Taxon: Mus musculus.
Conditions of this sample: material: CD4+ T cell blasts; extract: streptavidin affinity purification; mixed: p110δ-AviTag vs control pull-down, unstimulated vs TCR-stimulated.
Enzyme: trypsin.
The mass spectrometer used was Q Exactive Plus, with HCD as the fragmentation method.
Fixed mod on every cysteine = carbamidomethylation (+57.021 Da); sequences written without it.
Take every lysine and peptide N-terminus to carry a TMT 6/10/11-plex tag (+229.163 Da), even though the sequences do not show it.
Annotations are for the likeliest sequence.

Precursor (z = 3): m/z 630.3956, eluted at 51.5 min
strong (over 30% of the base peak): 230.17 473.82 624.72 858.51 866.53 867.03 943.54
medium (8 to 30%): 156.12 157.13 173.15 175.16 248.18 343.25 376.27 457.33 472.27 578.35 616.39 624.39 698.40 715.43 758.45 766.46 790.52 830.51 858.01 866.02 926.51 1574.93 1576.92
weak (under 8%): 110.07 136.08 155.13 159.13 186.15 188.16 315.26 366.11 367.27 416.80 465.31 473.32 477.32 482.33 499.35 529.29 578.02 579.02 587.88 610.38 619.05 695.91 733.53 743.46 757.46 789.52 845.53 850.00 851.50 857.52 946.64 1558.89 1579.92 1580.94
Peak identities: 230.17 (cleaved tag), 315.26 (a1), 343.25 (b1), 367.27 (y2^2), 376.27 (y1), 416.80 (y3^2), 465.31 (y4-17^2), 472.27 (b6^2), 473.82 (y4^2), 482.33 (b2-17), 499.35 (b2), 529.29 (b7^2), 587.88 (y6^2), 624.39 (parent-18^3), 624.72 (parent-17^3), 695.91 (y8^2), 698.40 (b4-17), 715.43 (b4), 733.53 (y2), 757.46 (b9^2), 926.51 (b6-17), 943.54 (b6), 946.64 (y4)
Rank 1: LRSEIDNVKK (confident)
Mods: only the fixed ones
Molecular formula: C75[13C]12H152N19[15N]3O23
Monoisotopic mass: 1888.1714 Da
Mass error: -3.4 ppm
Matched intensity: 48%
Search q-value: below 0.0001
Observed mass: 1888.165 Da
Order taken from the database: S3-E4, I5-D6